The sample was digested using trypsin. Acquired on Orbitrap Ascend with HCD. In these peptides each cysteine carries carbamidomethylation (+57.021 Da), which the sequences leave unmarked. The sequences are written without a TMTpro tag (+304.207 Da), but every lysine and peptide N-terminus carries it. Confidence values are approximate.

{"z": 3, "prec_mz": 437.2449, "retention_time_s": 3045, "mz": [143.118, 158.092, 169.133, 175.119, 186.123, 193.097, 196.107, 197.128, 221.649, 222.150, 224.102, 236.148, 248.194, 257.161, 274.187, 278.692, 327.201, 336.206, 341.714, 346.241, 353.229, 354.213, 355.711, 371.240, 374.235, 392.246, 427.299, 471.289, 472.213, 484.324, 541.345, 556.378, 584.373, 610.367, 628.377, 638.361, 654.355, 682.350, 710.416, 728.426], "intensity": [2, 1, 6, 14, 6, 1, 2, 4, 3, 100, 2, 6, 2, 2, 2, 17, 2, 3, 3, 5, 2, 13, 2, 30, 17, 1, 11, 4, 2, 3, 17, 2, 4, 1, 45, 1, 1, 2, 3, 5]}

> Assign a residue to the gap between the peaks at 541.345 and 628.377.
gap=87.032; residue=serine (S); residue mass=87.032

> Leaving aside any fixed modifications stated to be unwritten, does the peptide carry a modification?
Yes, it has phosphorylation on S1.

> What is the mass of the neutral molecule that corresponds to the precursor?
The expression (m/z − 1.00728) × 3 evaluates to 1308.713 Da.

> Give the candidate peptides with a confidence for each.
1. S[+79.9663]PLSGIPVR (confidence 99%)

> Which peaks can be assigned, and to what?
158.092 [y1-NH3]; 169.133 [int. PV-CO]; 175.119 [y1]; 186.123 [y3++]; 197.128 [int. PV]; 257.161 [y2-NH3]; 274.187 [y2]; 353.229 [y3-H2O]; 354.213 [y3-NH3]; 371.240 [y3]; 471.289 [b2-H3PO4]; 472.213 [b1]; 484.324 [y4]; 541.345 [y5]; 584.373 [b3-H3PO4]; 610.367 [y6-H2O]; 628.377 [y6]; 654.355 [a3]; 682.350 [b3]; 728.426 [b5-H3PO4]

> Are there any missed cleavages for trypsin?
None were missed.

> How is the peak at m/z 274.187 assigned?
m/z 274.187 is labelled y2, which refers to the last 2 residues (VR), charge 1+.

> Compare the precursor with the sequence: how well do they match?
The deviation from the calculated m/z of 437.2449 is +0.1 ppm.

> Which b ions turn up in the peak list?
b1 and b3.